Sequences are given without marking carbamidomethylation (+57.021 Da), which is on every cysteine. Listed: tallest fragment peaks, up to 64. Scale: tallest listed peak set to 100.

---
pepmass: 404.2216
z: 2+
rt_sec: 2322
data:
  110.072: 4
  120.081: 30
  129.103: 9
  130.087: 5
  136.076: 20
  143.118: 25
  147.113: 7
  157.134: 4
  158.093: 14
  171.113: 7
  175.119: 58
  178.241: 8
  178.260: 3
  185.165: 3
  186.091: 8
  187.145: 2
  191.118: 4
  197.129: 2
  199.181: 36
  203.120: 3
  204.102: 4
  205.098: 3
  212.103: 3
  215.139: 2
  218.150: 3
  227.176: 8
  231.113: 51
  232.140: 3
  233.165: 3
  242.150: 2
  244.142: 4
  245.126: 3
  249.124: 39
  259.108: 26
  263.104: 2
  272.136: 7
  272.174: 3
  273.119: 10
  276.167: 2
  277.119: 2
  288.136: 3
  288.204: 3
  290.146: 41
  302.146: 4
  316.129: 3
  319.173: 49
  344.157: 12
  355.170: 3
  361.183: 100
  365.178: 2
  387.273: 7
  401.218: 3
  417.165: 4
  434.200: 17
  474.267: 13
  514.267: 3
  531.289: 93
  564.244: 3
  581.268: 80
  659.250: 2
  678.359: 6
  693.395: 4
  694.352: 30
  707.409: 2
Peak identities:
175.119 y1+ +R
232.140 y2+ +G
319.173 y3+ +S
434.200 y4+ +D
581.268 y5+ +F
694.352 y6+ +L
227.176 b2+ +IL
158.093 y1-NH3+
302.146 y3-NH3+
564.244 y5-NH3+
199.181 a2+
120.081 imm(F)
Proposed peptide: ILFDSGR [confident, 99%]
Chemical formula: C36H58N10O11
Precursor mass error: -0.0 ppm
Share of listed intensity explained: 36%
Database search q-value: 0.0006
Neutral mass: 806.429 Da
Residues whose order the peaks leave open: none
Likely co-fragmented peptide: EFGLADR [z=2] - b2+ 277.119, y2+ 290.146, y3+ 361.183, y4+ 474.267, y5+ 531.289, y6+ 678.359

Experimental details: Source species: Moorella thermoacetica ATCC 39073. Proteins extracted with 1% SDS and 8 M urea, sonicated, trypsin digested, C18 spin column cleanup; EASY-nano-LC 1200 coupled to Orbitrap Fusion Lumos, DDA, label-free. Sample details: strain: ATCC 39073. The proteins had been digested by trypsin. Data were collected with HCD fragmentation on Orbitrap Fusion Lumos.